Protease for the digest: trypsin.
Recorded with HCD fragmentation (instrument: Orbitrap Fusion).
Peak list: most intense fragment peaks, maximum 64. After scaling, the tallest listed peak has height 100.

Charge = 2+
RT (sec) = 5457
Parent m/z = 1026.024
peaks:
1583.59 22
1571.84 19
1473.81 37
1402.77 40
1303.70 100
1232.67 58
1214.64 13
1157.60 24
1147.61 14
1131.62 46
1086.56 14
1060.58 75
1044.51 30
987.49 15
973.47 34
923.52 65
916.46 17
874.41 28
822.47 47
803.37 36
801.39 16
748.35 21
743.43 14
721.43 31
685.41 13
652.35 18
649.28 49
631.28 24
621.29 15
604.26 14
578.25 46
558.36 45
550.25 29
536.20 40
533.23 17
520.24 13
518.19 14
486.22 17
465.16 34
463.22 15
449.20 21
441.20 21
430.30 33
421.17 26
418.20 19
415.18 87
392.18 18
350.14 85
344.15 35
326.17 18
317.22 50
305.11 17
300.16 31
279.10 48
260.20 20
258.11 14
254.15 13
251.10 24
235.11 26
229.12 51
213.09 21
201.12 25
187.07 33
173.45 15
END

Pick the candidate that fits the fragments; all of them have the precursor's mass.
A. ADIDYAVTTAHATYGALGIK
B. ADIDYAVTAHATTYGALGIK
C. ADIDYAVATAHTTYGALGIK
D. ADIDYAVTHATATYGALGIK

Candidate C.

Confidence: 0.99
Fragment assignments: [(260.20, "y2"), (317.22, "y3"), (430.30, "y4"), (558.36, "y6"), (721.43, "y7"), (822.47, "y8"), (923.52, "y9"), (1060.58, "y10"), (1131.62, "y11"), (1232.67, "y12"), (1303.70, "y13"), (652.35, "y13^2"), (1402.77, "y14"), (1473.81, "y15"), (187.07, "b2"), (300.16, "b3"), (415.18, "b4"), (578.25, "b5"), (649.28, "b6"), (748.35, "b7"), (550.25, "a5"), (621.29, "a6"), (201.12, "int DI-CO"), (229.12, "int DI"), (235.11, "int YA"), (251.10, "int DY-CO"), (279.10, "int DY"), (344.15, "int DID"), (350.14, "int DYA"), (392.18, "int IDY"), (449.20, "int DYAV"), (463.22, "int IDYA")]